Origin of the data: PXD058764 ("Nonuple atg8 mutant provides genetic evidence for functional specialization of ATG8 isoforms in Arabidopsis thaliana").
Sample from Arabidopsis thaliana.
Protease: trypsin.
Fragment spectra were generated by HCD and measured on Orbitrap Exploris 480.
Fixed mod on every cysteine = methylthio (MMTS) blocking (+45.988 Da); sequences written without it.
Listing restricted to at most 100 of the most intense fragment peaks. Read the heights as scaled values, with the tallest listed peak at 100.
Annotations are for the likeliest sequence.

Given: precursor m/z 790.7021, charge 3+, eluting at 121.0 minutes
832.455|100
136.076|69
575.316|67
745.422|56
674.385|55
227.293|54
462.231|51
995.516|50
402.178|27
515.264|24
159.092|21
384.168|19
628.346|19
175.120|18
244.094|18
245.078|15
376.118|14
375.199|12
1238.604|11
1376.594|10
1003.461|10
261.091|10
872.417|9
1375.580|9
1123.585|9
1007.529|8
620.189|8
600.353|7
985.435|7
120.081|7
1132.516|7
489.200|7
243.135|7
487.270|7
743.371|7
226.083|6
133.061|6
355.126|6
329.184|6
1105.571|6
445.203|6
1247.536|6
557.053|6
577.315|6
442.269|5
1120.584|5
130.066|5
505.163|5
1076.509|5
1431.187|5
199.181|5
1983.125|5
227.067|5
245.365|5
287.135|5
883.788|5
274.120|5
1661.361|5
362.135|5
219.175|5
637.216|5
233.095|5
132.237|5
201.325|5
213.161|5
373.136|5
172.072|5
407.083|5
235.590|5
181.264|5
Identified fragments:
175.120 y1 +R
375.199 y3 +AE
462.231 y4 +S
575.316 y5 +I
674.385 y6 +V
745.422 y7 +A
832.455 y8 +S
995.516 y9 +Y
1123.585 y10 +Q
1238.604 y11 +D
274.120 b2 +WS
402.178 b3 +Q
515.264 b4 +I
628.346 b5 +I
743.371 b6 +D
872.417 b7 +E
1003.461 b8 +M
1247.536 b10 +ED
1375.580 b11 +Q
287.135 y2-NH3
445.203 y4-NH3
329.184 y6-NH3(2+)
1105.571 y10-H2O
384.168 b3-H2O
985.435 b8-H2O
487.270 a4
600.353 a5
213.161 internal VI
227.067 internal DE-H2O
233.095 internal EM-CO
244.094 internal DQ
245.078 internal DE
261.091 internal EM
355.126 internal EDQ-H2O
373.136 internal EDQ
376.118 internal DEM
442.269 internal SQII
489.200 internal IDEM
505.163 internal DEME
136.076 imm Y
159.092 imm W
1376.594 b11 iso1
Interpretation: WSQIIDEMEDQYSAVISAER [very high]
Chemical formula: C102H156N26O37S | Calculated mass: 2369.0845 Da | Precursor error: -0.0 ppm | Bond coverage: 17 of 19 | Order not fixed by the main ion series: W1-S2, A18-E19